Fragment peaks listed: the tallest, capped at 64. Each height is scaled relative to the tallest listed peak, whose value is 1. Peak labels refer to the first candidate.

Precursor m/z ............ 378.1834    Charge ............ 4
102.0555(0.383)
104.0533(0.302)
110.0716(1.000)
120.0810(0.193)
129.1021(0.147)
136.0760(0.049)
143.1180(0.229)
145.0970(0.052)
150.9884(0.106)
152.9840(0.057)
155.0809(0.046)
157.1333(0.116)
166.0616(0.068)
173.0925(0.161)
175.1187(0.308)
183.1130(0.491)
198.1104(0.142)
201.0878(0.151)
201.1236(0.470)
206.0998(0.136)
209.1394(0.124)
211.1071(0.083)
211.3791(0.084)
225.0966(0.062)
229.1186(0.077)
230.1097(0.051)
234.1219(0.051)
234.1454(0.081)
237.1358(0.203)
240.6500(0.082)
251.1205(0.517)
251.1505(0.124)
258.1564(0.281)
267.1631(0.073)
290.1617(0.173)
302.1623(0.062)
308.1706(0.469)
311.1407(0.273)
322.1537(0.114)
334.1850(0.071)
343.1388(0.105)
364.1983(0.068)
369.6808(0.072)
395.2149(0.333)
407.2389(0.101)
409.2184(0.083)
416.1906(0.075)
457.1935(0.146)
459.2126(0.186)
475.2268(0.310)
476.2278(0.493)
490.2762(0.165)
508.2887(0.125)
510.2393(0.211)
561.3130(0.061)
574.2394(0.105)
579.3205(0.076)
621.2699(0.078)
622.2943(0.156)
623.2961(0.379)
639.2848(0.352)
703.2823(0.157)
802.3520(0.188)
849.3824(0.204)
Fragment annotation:
ion	m/z
immonium H	110.0716
b(3)	308.1706
immonium E	102.0555
y(5)-CH4SO	639.2848
b(8)-H2O++	395.2149
y(1)	175.1187
immonium M	104.0533
y(2)-CH4SO	258.1564
a(2)	143.1180
y(4)-CH4SO	510.2393
y(6)	802.3520
y(3)	459.2126
b(6)++	290.1617
b(5)-H2O	490.2762
y(5)	703.2823
y(7)-H2O++	457.1935
y(3)-CH4SO++	198.1104
b(5)	508.2887
y(2)	322.1537
y(5)-H2O++	343.1388
y(4)	574.2394
b(4)	407.2389
internal HVTA	409.2184
b(6)	579.3205
b(6)-H2O	561.3130
y(3)++	230.1097
Proposed peptide: GLHVTAEVEDHM(ox)R
Probability correct: 0.99
Modifications: oxidation on M12
Formula: C62H100N20O22S
Monoisotopic mass: 1508.7042 Da
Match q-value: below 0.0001
Source protein: Alanine--tRNA ligase (alaS, O34526)
Position in protein: 547-559
Taxon: Bacillus subtilis
Measured neutral mass: 1508.704 Da

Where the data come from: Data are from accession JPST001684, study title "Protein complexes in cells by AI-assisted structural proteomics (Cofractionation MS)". Sample organism: Bacillus subtilis subsp. subtilis str. 168. Protease used: trypsin. Mass spectrometer used: Q Exactive.